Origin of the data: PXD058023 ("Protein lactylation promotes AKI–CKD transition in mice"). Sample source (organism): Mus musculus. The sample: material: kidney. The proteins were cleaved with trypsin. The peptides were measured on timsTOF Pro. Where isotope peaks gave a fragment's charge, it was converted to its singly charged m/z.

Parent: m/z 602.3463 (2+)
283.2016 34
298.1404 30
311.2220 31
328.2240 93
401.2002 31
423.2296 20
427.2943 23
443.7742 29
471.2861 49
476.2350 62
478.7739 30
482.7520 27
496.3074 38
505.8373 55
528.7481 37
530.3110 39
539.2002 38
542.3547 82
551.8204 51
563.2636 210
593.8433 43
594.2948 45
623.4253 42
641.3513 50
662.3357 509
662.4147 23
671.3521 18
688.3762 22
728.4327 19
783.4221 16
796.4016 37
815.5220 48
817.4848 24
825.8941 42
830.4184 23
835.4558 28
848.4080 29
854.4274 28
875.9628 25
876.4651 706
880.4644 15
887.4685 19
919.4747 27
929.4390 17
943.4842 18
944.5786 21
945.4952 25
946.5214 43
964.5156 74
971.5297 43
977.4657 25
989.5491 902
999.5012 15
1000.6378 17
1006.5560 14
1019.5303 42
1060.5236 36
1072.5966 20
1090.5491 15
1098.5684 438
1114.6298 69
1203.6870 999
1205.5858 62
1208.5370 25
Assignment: TLIK(hib)VSEAEK (fairly confident, 90%)
Modified residues: hydroxyisobutyrylation on K4
Bond coverage: 6 of 9
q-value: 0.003
Species: Mus musculus
Annotation:
328.2240,b3
427.2943,int(IK(hib)V)
476.2350,y4
542.3547,b4
551.8204,y9++
563.2636,y5
662.3357,y6
876.4651,y7
989.5491,y8
1203.6870,parent